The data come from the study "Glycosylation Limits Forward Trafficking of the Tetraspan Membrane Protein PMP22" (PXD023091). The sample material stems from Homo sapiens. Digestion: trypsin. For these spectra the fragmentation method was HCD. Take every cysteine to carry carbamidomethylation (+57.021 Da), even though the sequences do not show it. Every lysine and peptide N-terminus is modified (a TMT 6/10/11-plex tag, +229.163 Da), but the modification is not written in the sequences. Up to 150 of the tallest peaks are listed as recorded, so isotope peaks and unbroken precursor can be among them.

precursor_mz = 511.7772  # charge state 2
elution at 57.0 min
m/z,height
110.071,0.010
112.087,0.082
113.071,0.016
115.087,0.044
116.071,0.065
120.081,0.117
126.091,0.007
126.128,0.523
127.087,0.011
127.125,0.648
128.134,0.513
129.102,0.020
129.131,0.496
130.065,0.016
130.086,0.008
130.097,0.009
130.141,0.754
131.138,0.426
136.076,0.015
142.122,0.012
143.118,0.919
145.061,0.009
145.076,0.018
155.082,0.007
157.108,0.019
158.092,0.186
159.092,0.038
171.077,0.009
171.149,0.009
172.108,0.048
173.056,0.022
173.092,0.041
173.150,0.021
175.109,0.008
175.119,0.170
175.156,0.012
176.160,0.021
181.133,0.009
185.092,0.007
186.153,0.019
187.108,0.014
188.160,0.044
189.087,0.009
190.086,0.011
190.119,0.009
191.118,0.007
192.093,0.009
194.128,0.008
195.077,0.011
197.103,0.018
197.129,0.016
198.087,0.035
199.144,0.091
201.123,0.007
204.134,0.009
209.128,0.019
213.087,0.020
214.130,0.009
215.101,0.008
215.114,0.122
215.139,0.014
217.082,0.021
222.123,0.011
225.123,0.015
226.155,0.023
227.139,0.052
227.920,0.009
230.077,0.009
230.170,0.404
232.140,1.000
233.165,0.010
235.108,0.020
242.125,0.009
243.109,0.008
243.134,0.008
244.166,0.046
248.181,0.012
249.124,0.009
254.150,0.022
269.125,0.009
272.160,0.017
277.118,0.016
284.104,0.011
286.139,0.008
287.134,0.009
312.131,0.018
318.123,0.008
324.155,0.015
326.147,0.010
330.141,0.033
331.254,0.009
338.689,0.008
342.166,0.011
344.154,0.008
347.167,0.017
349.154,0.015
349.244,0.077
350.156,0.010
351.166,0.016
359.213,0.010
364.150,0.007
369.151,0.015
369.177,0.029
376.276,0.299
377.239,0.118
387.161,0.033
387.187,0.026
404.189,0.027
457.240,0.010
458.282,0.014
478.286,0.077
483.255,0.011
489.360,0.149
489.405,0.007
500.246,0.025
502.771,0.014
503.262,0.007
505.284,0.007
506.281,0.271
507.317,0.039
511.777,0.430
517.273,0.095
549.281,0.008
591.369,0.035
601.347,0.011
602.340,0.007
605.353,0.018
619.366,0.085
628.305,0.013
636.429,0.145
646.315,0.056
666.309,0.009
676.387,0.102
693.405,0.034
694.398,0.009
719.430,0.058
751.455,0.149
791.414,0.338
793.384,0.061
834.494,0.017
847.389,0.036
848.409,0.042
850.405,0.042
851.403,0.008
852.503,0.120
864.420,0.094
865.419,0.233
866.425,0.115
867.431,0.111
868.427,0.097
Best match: FELGDGR
Confidence: very high, 99%
Mods: only the fixed ones; Chemical formula: C42[13C]4H72N11[15N]O14; Calculated mass: 1021.5395 Da; Precursor mass error: +0.3 ppm; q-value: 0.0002; Order not fixed by the main ion series: none
Labelled peaks:
112.087 immonium R-NH3
120.081 immonium F
126.128 reporter ion
127.125 reporter ion
128.134 reporter ion
129.131 reporter ion
130.141 reporter ion
131.138 reporter ion
145.061 int GD-CO
157.108 y1-H2O
158.092 y1-NH3
173.056 int GD
175.119 y1
214.130 y2-H2O
215.114 y2-NH3
215.139 int EL-CO
225.123 int EL-H2O
230.077 int GDG
230.170 cleaved tag
232.140 y2
243.134 int EL
286.139 int LGD
330.141 y3-NH3
347.167 y3
349.244 a1
377.239 b1
387.161 y4-NH3
404.189 y4
478.286 a2
500.246 y5-NH3
502.771 parent-H2O++
503.262 parent-NH3++
506.281 b2
511.777 parent++
517.273 y5
591.369 a3
619.366 b3
628.305 y6-H2O
646.315 y6
676.387 b4
791.414 b5